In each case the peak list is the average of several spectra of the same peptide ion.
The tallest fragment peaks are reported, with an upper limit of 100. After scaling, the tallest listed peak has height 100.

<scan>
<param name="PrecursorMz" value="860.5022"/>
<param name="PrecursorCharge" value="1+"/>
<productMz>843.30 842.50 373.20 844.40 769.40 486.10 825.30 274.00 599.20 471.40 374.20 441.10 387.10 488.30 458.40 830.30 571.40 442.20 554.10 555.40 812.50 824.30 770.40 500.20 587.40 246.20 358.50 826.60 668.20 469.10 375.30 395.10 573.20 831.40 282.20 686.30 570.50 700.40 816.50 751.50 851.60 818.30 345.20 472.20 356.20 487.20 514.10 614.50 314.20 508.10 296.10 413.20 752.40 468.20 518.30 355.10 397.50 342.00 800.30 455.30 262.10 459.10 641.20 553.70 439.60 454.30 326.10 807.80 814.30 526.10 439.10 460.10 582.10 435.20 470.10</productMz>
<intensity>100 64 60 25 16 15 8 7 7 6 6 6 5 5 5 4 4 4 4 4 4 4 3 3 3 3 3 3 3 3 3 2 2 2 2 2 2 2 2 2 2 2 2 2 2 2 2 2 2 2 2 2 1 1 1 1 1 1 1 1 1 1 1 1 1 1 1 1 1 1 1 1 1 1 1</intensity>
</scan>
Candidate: C(+57.02)LVILSR, probability 99%
Mods: carbamidomethylation on C1; Chemical formula: C37H69N11O10S; Intensity explained: 54%; Backbone bonds with an ion: 2 of 6; Protein match: UPF0227 protein YcfP (ycfP, P0A8E1); Species: Escherichia coli; Residues whose order the peaks leave open: C1-V3, L5-R7
Matched peaks:
  373.20 b3 +C(+57.02)LV
  486.10 b4 +I
  842.50 prec-H2O
  843.30 prec-NH3
  374.20 b3 isotope
  487.20 b4 isotope

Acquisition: Source species: Escherichia coli. The method of fragmentation was CID. Fragment tolerance: 0.5 m/z.